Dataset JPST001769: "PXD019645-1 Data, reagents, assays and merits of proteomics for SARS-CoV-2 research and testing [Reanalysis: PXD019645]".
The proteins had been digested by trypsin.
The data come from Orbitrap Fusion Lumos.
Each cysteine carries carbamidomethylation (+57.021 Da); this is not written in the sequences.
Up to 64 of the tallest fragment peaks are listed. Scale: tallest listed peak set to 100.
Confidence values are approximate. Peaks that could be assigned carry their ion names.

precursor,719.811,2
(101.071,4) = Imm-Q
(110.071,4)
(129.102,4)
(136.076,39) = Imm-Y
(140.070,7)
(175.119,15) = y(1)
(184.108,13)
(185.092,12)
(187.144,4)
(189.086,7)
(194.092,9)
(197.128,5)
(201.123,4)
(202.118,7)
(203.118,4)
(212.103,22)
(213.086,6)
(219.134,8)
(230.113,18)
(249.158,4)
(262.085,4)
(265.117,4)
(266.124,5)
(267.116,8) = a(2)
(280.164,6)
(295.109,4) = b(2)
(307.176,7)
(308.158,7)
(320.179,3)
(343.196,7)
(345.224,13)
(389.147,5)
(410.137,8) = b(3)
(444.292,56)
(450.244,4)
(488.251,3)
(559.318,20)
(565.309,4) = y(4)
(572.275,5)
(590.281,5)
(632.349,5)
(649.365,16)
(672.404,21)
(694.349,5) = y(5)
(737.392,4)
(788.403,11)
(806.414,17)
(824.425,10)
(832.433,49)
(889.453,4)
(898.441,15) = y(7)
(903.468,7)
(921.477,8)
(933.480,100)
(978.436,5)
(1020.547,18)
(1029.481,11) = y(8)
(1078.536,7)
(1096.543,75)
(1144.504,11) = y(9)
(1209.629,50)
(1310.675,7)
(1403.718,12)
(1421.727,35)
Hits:
* M[Oxidation]FDMGFEYQVR: 0.90
Modifications: oxidation on M1
Molecular formula: C64H91N15O19S2
Monoisotopic mass: 1437.6057 Da
Intensity explained: 14%
Backbone bonds with an ion: 6 of 10
Precursor neutral mass: 1437.607 Da
Further peaks fit a co-eluting peptide: QTLYTCLDVGLR [z=2] - 230.113 = b(2), 343.196 = b(3), 345.224 = y(3), 444.292 = y(4), 559.318 = y(5), 672.404 = y(6), 832.433 = y(7), 933.480 = y(8), 1096.543 = y(9), 1209.629 = y(10), 1310.675 = y(11)